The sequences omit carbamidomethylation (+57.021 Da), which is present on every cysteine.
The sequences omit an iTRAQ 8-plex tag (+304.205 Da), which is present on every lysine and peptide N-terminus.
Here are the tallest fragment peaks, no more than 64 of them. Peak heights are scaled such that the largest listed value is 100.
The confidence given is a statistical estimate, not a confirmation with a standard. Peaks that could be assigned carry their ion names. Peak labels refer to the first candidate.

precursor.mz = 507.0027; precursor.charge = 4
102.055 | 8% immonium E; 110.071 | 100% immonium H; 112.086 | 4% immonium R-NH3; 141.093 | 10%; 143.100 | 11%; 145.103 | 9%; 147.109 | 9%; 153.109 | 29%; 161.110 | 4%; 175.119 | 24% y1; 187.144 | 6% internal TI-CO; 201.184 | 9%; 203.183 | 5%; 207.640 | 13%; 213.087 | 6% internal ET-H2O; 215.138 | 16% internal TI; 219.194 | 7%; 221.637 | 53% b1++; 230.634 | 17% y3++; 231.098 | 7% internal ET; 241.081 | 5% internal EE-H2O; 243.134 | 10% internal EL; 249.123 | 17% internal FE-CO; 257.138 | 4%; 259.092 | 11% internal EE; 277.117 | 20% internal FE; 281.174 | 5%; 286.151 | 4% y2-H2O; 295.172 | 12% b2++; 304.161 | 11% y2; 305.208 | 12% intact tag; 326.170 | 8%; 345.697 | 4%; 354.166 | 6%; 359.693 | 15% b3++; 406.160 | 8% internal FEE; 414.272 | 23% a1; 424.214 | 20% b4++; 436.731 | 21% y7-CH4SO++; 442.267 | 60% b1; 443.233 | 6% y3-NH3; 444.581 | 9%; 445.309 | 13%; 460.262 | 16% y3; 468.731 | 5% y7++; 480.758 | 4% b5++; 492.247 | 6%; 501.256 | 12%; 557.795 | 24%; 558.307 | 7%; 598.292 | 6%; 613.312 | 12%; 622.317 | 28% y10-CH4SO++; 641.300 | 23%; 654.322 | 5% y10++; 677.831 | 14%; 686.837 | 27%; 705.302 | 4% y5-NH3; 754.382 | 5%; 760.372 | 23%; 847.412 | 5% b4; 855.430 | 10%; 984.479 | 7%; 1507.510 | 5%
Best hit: HFEELETIM(ox)DRER, firm, 99%
Chemical formula: C79[13C]7H137N24[15N]O29S | Precursor error: -6.1 ppm | Explained intensity: 63% | Cleavages seen: 9 of 12 | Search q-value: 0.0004 | Source protein: SWI/SNF related, matrix associated, actin dependent regulator of chromatin, subfamily c, member 2 (Smarcc2, D4A510) | Residues: 936-948 | Measured neutral mass: 2023.982 Da | Order not shown by the fragments: T7-D10

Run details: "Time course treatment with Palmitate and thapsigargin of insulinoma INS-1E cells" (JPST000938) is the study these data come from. Sample from Rattus rattus. Experimental condition: material: INS-1E insulinoma cells; strain: INS-1E. Digestion of the proteins employed trypsin. Instrument used: LTQ Orbitrap Velos. Fragmentation used: HCD.